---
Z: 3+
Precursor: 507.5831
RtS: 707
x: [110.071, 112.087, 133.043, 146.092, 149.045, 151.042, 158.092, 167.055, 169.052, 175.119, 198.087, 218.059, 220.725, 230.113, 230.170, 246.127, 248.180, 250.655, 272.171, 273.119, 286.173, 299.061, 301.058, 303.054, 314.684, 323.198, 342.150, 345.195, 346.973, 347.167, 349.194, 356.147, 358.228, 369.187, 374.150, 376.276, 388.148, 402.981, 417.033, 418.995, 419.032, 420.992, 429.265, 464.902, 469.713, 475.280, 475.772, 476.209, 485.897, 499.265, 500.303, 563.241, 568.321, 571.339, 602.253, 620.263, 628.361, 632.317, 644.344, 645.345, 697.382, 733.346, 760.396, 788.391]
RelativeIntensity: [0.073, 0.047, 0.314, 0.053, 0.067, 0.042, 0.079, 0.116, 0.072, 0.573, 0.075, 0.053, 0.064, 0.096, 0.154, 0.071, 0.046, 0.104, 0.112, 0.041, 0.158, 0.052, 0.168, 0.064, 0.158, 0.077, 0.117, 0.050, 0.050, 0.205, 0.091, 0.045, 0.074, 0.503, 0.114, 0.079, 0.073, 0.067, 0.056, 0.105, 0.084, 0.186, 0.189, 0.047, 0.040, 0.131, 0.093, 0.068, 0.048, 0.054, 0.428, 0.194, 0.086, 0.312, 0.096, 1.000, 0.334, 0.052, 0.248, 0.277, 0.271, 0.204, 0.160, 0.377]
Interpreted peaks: 175.12: y1 +R | 347.17: y3 +GD | 476.21: y4 +E | 563.24: y5 +S | 620.26: y6 +G | 733.35: y7 +I | 358.23: b1 +[TMT6plex]-Q | 429.27: b2 +A | 500.30: b3 +A | 571.34: b4 +A | 628.36: b5 +G | 788.39: b6 +C[Carbamidomethyl] | 158.09: y1-NH3 | 273.12: y2-NH3 | 602.25: y6-H2O | 760.40: a6 | 218.06: internal-GC[Carbamidomethyl] | 112.09: imm R-NH3 | 133.04: imm C(cam) | 230.17: whole tag
Candidates:
  [TMT6plex]-QAAAGC[Carbamidomethyl]IGSEGDR [0.99]
Modifications: a TMT 6/10/11-plex tag on the N-terminus and carbamidomethylation on C6
Molecular formula: C57[13C]4H102N19[15N]O23S
Error: +1.5 ppm
Bond coverage: 11 of 12
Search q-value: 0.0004
Source protein: glutamate synthase (NADPH) (DQK91_01380, A0A6P1ZLD3)
Position in protein: 451-463
Protein's organism: Oceanidesulfovibrio marinus
Peptide ends: one end was not made by the enzyme
Order not shown by the fragments: G11-D12

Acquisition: The origin of the sample is Oceanidesulfovibrio marinus. Experimental condition: run type: fraction series; strain: CS1; material: cells. Protease used: trypsin. Fragmentation: HCD; instrument: Q Exactive Plus.